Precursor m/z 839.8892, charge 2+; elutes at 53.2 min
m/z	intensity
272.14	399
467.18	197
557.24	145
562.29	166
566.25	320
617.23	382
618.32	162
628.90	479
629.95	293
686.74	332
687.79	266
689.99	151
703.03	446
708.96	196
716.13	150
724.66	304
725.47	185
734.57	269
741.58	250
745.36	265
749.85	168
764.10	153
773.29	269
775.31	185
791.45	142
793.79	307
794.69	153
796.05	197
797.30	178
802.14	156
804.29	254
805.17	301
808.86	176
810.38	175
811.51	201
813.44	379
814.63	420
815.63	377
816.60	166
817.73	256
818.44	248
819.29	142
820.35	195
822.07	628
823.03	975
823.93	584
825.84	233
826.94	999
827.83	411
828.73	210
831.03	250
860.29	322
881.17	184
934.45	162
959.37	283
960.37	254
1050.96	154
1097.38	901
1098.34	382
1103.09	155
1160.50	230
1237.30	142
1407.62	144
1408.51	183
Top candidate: LVTENYVDGWDDPR (probable, 90%)
Formula: C74H107N19O26
Error: +0.2 ppm
Explained intensity: 12%
Backbone bonds with an ion: 5 of 13
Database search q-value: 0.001
Observed mass: 1677.764 Da
Residues the ladder does not order: L1-N5, G9-D12, P13-R14
Annotation:
m/z 272.14: y2
m/z 557.24: b5
m/z 745.36: y6
m/z 831.03: parent-H2O²⁺
m/z 860.29: y7
m/z 934.45: b8
m/z 959.37: y8
m/z 1160.50: b10-NH3
m/z 1407.62: b12

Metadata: The proteins underwent trypsin digestion. The spectra were recorded with CID fragmentation. Low-resolution MS/MS; allow 0.5 m/z on fragment masses.